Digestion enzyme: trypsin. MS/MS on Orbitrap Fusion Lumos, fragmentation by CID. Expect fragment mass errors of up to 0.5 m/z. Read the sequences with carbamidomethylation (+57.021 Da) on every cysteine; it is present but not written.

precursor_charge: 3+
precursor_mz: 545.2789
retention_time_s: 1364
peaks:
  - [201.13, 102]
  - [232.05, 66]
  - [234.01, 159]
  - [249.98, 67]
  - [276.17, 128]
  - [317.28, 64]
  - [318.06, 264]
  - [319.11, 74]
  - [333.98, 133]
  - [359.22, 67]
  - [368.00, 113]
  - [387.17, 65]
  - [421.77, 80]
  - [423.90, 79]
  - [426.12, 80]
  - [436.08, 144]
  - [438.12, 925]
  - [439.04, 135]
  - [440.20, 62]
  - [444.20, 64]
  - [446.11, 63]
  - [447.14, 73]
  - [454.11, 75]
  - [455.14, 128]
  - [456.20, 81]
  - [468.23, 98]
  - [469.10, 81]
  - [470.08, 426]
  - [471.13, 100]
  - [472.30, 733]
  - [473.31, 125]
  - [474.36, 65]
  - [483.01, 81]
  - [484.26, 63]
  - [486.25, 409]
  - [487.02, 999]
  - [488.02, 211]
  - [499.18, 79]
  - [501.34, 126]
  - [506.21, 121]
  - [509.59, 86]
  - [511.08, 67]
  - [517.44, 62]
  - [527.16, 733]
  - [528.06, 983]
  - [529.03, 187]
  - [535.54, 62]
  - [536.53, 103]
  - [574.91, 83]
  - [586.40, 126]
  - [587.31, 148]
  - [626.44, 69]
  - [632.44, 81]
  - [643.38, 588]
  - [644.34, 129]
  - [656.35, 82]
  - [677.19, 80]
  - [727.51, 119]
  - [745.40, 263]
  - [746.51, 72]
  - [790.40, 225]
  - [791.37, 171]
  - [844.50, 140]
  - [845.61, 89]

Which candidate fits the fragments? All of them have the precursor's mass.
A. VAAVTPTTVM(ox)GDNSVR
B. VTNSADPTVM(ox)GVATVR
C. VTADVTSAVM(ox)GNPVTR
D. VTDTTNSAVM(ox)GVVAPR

Answer: C

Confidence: 99%
Explained peaks:
* 276.17 = y2
* 472.30 = y4
* 586.40 = y5
* 643.38 = y6
* 790.40 = y7
* 574.91 = y11(2+)
* 201.13 = b2
* 387.17 = b4
* 486.25 = b5
* 587.31 = b6
* 745.40 = b8
* 844.50 = b9
* 468.23 = b5-H2O
* 656.35 = b7-H2O
* 359.22 = a4
* 473.31 = y4 isotope
* 644.34 = y6 isotope
* 746.51 = b8 isotope
* 845.61 = b9 isotope